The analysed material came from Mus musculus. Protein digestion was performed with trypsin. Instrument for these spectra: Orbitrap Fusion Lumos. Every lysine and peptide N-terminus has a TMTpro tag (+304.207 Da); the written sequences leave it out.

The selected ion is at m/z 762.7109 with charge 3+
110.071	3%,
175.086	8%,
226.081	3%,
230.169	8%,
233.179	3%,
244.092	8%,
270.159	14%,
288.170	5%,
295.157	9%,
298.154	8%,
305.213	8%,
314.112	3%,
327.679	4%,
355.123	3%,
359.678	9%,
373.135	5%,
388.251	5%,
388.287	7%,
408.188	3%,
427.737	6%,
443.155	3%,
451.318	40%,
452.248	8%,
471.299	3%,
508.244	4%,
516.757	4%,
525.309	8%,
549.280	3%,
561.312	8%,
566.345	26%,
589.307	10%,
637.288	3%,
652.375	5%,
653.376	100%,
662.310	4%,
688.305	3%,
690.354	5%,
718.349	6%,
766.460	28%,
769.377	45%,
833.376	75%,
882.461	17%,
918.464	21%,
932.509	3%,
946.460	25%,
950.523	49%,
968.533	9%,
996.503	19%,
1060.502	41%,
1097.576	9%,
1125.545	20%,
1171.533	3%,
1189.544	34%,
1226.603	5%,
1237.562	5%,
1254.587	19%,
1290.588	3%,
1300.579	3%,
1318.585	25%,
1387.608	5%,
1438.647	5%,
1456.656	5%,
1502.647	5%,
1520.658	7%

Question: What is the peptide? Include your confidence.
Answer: {"M(ox)HEDINEEW(ox)ISDK": "high"}

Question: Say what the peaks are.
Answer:
mz,ion
110.07,immonium H
226.08,int NE-H2O
244.09,int NE
295.16,b2^2
305.21,tag ion
355.12,int NEE-H2O
359.68,b3^2
373.14,int NEE
408.19,b4-H2O^2
451.32,y1
452.25,b1
525.31,b2-CH4SO
561.31,a2
566.35,y2
589.31,b2
653.38,y3
690.35,a3
718.35,b3
766.46,y4
769.38,b4-CH4SO
833.38,b4
882.46,b5-CH4SO
918.46,a5
946.46,b5
950.52,y5-H2O
968.53,y5
996.50,b6-CH4SO
1060.50,b6
1097.58,y6
1125.55,b7-CH4SO
1171.53,b7-H2O
1189.54,b7
1254.59,b8-CH4SO
1290.59,a8
1300.58,b8-H2O
1318.59,b8
1456.66,b9-CH4SO
1502.65,b9-H2O
1520.66,b9

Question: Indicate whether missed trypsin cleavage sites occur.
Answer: Missed sites: 0.

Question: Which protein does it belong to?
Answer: NADH-ubiquinone oxidoreductase 75 kDa subunit, mitochondrial (Ndufs1, Q91VD9), residues 277 to 289.

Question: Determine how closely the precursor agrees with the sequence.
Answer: The calculated m/z is 762.7116, so the error is -1.0 ppm.